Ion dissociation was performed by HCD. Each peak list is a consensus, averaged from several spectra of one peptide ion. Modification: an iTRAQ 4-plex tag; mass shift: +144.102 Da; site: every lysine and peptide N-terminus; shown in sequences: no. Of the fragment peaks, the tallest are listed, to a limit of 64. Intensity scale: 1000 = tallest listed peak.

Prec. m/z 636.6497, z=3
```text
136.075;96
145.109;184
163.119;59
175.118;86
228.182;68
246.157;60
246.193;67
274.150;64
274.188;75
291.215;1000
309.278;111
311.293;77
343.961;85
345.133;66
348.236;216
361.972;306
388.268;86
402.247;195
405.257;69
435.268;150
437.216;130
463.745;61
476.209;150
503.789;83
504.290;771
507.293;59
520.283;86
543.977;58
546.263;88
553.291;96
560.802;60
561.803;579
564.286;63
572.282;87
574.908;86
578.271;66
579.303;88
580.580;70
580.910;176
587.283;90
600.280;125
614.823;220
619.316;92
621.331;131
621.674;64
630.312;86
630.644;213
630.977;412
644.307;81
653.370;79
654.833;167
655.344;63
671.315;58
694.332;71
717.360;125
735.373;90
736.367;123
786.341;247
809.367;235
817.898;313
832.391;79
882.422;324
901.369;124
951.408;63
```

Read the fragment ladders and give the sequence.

The 3+ precursor at m/z 636.6497 corresponds to a neutral mass of 1906.927 Da.

y ions: C-terminus first, starting mass water plus a proton (19.018):
y1 291.215: +272.197 = K(+144.10)
y3 520.283: +229.068 = a gap that may be D + N (this step gives no order)
y4 621.331: +101.048 = T
y5 735.373: +114.042 = N
Gap from the last y ion to MH+: 1172.56 = an unassigned stretch

b-ion ladder, read starting at the N-terminus, from a single proton (1.007):
b1 274.150: +273.143 = E with the terminal +144.10
b2 437.216: +163.066 = Y
b3 600.280: +163.064 = Y
b4 671.315: +71.035 = A
b5 786.341: +115.026 = D
b6 901.369: +115.028 = D

From b 901.369, y 735.373 and the neutral mass: 272.20 = K(+144.10)

So far the sequence reads EYYADDKNT[229.068]K, with masses in place of the unread parts.

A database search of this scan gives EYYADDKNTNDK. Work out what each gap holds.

The gap of 229.068 is ND, calculated 229.070.
The whole peptide comes to 1906.927 Da, against 1906.927 measured.

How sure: 99%
Assignments:
m/z 136.075: imm. Y
m/z 145.109: intact tag
m/z 246.157: a1+
m/z 274.150: b1+
m/z 274.188: y1-NH3+
m/z 291.215: y1+
m/z 437.216: b2+
m/z 504.290: y6++
m/z 520.283: y3+
m/z 553.291: y7-NH3++
m/z 561.803: y7++
m/z 572.282: a3+
m/z 587.283: b7++
m/z 600.280: b3+
m/z 619.316: y8++
m/z 621.331: y4+
m/z 630.644: precursor-H2O+++
m/z 630.977: precursor-NH3+++
m/z 644.307: b8++
m/z 654.833: y9++
m/z 655.344: y9++ iso1
m/z 671.315: b4+
m/z 717.360: y5-H2O+
m/z 735.373: y5+
m/z 736.367: y10++
m/z 786.341: b5+
m/z 809.367: b11++
m/z 817.898: y11++
m/z 901.369: b6+